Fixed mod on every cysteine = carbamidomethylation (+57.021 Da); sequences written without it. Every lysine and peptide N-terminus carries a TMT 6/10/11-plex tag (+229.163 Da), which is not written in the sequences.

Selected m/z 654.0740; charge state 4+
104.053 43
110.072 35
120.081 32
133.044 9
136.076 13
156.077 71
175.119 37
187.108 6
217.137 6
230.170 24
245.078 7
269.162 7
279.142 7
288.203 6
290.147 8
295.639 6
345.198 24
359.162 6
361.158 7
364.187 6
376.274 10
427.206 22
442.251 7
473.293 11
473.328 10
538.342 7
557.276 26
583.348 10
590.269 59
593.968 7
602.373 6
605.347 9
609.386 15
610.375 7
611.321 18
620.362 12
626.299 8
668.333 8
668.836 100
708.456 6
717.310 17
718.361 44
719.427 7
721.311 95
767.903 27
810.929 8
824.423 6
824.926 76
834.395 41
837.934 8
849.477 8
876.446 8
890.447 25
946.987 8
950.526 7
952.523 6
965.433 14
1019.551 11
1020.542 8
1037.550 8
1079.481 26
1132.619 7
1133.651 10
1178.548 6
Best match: DPDCFKDVVNMLMYHDR (prob. 99%)
Share of listed intensity explained: 70%
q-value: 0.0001
Organism: Rattus norvegicus
Measured neutral mass: 2612.267 Da
Residues whose order the peaks leave open: F5-K6
Fragment matches:
175.12 y1
290.15 y2
427.21 y3
590.27 y4
295.64 y4²⁺
721.31 y5
361.16 y5²⁺
834.40 y6
965.43 y7
1079.48 y8
1178.55 y9
345.20 b1
442.25 b2
557.28 b3
717.31 b4
611.32 b6²⁺
668.84 b7²⁺
767.90 b9²⁺
824.93 b10²⁺
890.45 b11²⁺
946.99 b12²⁺
473.29 int(KD)
620.36 int(FKD)
719.43 int(FKDV)
104.05 imm M
110.07 imm H
120.08 imm F
133.04 imm C(cam)
136.08 imm Y
230.17 tag ion

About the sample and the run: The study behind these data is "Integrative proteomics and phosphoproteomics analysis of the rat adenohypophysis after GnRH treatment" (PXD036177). The sample analysed here came from Rattus norvegicus. The sample: material: adenohypophysis; multiplexed conditions: negative control and GnRH (gonadorelin) treated. Protease for the digest: trypsin. Note that the data were acquired on Q Exactive HF with HCD fragmentation.